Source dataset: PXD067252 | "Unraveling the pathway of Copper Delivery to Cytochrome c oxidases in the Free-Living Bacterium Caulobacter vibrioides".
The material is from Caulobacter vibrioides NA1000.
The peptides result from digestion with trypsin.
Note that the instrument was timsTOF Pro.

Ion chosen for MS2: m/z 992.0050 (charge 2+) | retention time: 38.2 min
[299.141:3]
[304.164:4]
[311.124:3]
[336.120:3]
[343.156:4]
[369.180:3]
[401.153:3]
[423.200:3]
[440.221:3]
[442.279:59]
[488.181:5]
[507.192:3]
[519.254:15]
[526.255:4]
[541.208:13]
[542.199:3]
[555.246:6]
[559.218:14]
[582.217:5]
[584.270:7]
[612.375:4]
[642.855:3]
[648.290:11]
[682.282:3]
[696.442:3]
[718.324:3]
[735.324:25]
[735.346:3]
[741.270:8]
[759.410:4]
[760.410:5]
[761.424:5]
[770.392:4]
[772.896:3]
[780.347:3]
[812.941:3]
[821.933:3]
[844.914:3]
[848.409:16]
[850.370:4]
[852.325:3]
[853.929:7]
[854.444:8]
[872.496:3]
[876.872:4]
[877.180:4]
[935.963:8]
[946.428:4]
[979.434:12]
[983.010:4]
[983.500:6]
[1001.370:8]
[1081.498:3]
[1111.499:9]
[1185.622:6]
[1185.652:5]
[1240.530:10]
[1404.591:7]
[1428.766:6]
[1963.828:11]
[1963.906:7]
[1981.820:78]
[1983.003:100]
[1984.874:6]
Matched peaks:
* 442.28 = y4
* 612.38 = y6
* 759.41 = y7
* 872.50 = y8
* 1185.65 = y12
* 642.86 = y13²⁺
* 1428.77 = y15
* 853.93 = y17²⁺
* 440.22 = b3
* 555.25 = b4
* 1111.50 = b11
* 821.93 = y17-CH4SO²⁺
* 844.91 = y17-H2O²⁺
* 682.28 = b6-NH3
* 780.35 = b7-H2O
* 983.01 = precursor-H2O²⁺
* 983.50 = precursor-NH3²⁺
* 1983.00 = precursor
* 336.12 = internal-YN(deam)G
Best hit: LYYN(deam)GSVGGQAIM(ox)GIPAVR, 99%
Monoisotopic mass: 1981.9931 Da
Explained intensity: 39%
Cleavages seen: 9 of 18
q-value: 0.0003
Observed mass: 1981.995 Da